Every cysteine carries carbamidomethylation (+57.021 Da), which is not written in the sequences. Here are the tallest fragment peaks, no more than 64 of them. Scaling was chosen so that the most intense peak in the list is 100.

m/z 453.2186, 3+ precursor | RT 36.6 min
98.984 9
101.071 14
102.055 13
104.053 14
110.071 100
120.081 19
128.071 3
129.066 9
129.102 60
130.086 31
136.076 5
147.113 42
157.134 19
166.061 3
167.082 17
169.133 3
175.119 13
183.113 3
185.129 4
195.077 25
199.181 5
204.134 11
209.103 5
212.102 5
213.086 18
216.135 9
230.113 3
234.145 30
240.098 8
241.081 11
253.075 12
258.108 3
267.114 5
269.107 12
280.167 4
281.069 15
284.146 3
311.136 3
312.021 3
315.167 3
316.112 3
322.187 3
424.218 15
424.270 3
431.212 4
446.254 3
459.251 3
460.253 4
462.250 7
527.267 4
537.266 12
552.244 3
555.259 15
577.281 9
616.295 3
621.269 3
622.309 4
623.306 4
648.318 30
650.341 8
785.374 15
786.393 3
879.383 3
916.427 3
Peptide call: QEALMHADEVSK - confident, 99%
Modifications: none | Precursor error: -0.3 ppm | Explained intensity: 65% | Cleavages seen: 8 of 11 | Neutral mass: 1356.634 Da
Labelled peaks: 101.071 a1; 102.055 imm. E; 104.053 imm. M; 110.071 imm. H; 129.102 y1-H2O; 130.086 y1-NH3; 147.113 y1; 157.134 int(AL-CO); 185.129 int(AL); 209.103 int(HA); 216.135 y2-H2O; 230.113 a2; 234.145 y2; 240.098 b2-H2O; 241.081 b2-NH3; 258.108 b2; 269.107 int(MH); 311.136 b3-H2O; 316.112 int(ADE); 424.218 b4-H2O; 462.250 y4; 555.259 b5-H2O; 577.281 y5; 648.318 y6; 785.374 y7; 916.427 y8

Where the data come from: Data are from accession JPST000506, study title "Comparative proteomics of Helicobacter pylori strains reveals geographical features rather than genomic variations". Conditions of this sample: organism: Helicobacter pylori. The enzyme used for digestion was trypsin.